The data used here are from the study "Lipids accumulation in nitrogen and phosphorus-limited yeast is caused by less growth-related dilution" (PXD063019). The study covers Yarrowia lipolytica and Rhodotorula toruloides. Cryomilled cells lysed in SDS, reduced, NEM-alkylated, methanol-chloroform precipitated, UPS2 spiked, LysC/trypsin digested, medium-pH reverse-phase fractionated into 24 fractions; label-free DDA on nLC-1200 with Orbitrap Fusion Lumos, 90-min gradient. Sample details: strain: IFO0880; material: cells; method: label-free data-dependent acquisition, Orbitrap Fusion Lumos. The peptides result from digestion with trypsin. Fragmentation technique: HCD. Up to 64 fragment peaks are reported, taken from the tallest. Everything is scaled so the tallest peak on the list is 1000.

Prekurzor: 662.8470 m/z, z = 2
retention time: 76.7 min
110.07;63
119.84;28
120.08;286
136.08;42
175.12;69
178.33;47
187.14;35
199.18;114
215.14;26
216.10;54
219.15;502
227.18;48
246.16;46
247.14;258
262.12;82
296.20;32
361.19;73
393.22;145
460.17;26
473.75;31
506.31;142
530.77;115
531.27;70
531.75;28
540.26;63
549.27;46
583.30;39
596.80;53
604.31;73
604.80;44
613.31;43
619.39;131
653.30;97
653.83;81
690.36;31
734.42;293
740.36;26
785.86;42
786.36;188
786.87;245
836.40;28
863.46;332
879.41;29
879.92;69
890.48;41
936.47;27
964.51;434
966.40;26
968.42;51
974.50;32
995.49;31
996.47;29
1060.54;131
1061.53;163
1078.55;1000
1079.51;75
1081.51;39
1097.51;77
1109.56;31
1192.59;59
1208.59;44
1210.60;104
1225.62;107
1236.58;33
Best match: VFNTEDLLFAR (0.99)
Molecular formula: C61H93N15O18
Intensity explained: 71%
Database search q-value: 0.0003
Precursor neutral mass: 1323.679 Da
Ion assignments: 120.08 F immonium, 175.12 y1, 199.18 internal-LL-CO, 216.10 internal-NT, 219.15 a2, 227.18 internal-LL, 246.16 y2, 247.14 b2, 262.12 internal-FN, 361.19 b3, 393.22 y3, 460.17 internal-NTED, 473.75 y8-H2O 2+, 506.31 y4, 530.77 y9-H2O 2+, 531.27 y9-NH3 2+, 604.31 y10-H2O 2+, 604.80 y10-NH3 2+, 613.31 y10 2+, 619.39 y5, 734.42 y6, 863.46 y7, 964.51 y8, 1060.54 y9-H2O, 1061.53 b9-H2O, 1078.55 y9, 1208.59 y10-NH3, 1225.62 y10